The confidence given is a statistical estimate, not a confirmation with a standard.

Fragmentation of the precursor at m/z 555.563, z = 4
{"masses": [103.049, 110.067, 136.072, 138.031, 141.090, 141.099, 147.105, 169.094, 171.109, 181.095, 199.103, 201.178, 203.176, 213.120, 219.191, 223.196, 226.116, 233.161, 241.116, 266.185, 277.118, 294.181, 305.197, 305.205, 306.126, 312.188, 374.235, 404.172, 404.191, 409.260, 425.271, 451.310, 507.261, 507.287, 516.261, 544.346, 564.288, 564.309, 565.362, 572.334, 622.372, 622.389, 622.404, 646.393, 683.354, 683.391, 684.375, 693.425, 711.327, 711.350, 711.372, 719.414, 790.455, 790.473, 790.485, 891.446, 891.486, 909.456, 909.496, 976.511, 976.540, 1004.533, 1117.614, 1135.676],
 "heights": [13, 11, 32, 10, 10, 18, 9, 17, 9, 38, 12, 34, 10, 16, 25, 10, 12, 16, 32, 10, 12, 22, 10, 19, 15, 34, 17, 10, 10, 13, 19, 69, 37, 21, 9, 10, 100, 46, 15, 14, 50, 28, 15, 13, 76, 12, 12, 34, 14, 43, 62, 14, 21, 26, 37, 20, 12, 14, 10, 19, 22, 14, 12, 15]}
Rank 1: [iTRAQ8plex]-SDGFPTLLFFPAGNK[iTRAQ8plex], secure, 99%
PTMs: an iTRAQ 8-plex tag on the N-terminus and an iTRAQ 8-plex tag on K15
Chemical formula: C91[13C]14H159N23[15N]2O27
Cleavages seen: 8 of 14
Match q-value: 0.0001
Order not shown by the fragments: S1-G3, P5-T6, L7-F10
Fragment annotation:
* 564.29 = b3
* 451.31 = y1
* 711.37 = b4
* 693.43 = y4
* 622.39 = y3
* 790.47 = y5
* 891.45 = b6-H2O
* 565.36 = y2
* 719.41 = internal PTLLFF
* 909.46 = b6
* 1004.53 = b7-H2O
* 1117.61 = b8-H2O

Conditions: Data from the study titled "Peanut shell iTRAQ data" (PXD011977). The sample was obtained from Arachis hypogaea. Digestion enzyme: trypsin. The instrument used was TripleTOF 5600.